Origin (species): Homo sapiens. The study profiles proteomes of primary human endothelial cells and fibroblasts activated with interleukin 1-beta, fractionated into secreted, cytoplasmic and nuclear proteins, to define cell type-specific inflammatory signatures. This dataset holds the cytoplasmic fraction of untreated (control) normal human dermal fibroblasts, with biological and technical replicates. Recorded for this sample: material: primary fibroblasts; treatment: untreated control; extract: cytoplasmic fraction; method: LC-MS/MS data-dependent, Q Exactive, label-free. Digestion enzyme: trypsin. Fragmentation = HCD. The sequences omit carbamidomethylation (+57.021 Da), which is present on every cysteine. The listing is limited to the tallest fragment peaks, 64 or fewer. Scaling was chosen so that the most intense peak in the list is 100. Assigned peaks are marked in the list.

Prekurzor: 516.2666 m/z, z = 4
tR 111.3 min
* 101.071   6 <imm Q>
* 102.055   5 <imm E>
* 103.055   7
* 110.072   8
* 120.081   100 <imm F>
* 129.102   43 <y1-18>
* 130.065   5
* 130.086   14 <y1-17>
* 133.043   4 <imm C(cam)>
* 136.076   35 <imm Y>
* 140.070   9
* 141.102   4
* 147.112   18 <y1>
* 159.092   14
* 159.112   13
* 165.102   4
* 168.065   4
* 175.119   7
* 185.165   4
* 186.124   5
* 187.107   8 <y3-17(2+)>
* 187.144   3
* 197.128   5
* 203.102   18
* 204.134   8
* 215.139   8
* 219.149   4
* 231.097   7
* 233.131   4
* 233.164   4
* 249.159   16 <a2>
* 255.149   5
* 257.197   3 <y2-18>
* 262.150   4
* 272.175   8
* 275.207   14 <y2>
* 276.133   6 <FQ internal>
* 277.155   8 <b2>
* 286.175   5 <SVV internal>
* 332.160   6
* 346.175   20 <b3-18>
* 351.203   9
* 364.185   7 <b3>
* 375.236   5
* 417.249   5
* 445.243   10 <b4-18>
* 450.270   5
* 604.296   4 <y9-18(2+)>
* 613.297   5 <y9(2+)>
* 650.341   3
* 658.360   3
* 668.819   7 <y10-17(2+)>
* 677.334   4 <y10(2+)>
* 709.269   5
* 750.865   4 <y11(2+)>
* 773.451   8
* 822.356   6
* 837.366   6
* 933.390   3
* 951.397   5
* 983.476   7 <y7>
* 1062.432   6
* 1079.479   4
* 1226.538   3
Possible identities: {"LYSVVFQEICNRYDKK": "99%"}
Molecular formula: C93H144N24O27S; Precursor error: +0.9 ppm; Intensity explained: 59%; Bond coverage: 8 of 15; Taxon: Homo sapiens; Measured neutral mass: 2061.037 Da